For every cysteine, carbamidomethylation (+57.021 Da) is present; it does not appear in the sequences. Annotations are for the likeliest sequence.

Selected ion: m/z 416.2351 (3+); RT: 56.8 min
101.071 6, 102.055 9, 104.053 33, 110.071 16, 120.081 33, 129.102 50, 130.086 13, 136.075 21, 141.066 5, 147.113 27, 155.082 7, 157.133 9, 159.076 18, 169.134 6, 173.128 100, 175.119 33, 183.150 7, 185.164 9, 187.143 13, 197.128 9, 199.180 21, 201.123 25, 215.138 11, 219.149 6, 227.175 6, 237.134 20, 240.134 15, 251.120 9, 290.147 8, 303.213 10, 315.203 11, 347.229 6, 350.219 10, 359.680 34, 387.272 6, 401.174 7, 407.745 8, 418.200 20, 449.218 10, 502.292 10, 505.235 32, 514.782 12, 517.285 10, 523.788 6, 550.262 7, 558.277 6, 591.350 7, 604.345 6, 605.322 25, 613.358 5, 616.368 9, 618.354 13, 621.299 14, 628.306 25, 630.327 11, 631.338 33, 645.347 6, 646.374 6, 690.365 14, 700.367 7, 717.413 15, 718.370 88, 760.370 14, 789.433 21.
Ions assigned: y1 (147.113), y3 (347.229), y6 (690.365), y7 (789.433), y9++ (523.788), b2 (201.123), y1-H2O (129.102), y1-NH3 (130.086), y9-H2O++ (514.782), a2 (173.128), immonium E (102.055)
Match: SIEKVDDLTVK
P(correct): 0.99
PTMs: none
Formula: C54H95N13O20
Mass error: +1.5 ppm
Bonds covered: 5 of 10
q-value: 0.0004
Observed mass: 1245.683 Da
Residues the ladder does not order: S1-I2, E3-K4, D6-L8, T9-V10

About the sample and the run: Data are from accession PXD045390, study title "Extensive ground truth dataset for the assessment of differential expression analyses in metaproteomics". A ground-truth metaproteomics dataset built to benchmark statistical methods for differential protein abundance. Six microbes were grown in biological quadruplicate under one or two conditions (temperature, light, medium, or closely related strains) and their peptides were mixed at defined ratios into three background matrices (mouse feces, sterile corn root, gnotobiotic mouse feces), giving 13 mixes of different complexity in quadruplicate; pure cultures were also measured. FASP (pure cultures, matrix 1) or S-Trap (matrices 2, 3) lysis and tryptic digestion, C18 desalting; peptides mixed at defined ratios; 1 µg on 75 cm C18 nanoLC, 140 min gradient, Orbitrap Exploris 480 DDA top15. Enzyme used for proteolysis: trypsin. Tandem mass spectra were obtained on Orbitrap Exploris 480 by means of HCD fragmentation.